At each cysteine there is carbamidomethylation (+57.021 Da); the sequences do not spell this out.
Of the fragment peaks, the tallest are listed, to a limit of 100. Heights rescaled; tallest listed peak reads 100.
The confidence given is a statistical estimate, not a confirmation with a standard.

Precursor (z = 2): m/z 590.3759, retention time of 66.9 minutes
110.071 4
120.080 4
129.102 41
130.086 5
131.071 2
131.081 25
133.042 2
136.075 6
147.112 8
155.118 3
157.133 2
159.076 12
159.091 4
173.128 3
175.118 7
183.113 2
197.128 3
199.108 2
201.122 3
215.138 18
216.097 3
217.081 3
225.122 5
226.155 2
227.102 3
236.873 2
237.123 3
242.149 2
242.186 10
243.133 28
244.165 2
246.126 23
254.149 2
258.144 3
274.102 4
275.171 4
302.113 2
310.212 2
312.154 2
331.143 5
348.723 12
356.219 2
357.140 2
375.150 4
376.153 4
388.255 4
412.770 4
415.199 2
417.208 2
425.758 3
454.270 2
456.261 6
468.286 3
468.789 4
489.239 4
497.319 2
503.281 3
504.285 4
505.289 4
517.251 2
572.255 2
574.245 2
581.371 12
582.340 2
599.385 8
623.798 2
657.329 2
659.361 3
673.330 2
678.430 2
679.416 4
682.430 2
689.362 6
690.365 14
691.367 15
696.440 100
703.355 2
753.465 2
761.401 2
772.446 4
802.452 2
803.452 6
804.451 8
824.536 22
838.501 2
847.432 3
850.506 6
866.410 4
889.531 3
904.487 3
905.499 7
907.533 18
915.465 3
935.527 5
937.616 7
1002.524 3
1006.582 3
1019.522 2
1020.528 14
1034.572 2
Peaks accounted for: 175.12 = y1, 599.39 = y5, 696.44 = y6, 348.72 = y6^2, 824.54 = y7, 412.77 = y7^2, 937.62 = y8, 243.13 = b2, 356.22 = b3, 581.37 = b5, 679.42 = y6-NH3, 225.12 = b2-H2O, 215.14 = a2
Suggested sequence: ELIKPPTILR, probability 99%
Chemical formula: C55H98N14O14
Calculated monoisotopic mass: 1178.7387 Da
Mass error: -1.2 ppm
Matched intensity: 35%
Bonds covered: 5 of 9
Neutral mass: 1178.737 Da
Likely co-fragmented peptide: SADTLWDIQK (2+), giving 147.11 = y1, 159.08 = b2, 274.10 = b3, 275.17 = y2, 375.15 = b4, 388.26 = y3, 503.28 = y4, 689.36 = y5

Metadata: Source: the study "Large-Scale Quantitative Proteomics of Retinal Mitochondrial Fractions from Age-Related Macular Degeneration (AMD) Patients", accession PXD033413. The sample was prepared from Homo sapiens. Conditions of this sample: material: retinal pigment epithelium, organelle-enriched fraction; clinical group: no AMD (Minnesota Grading System stage 1). The digesting enzyme was trypsin. Measurements were performed with Orbitrap Fusion Lumos as the instrument.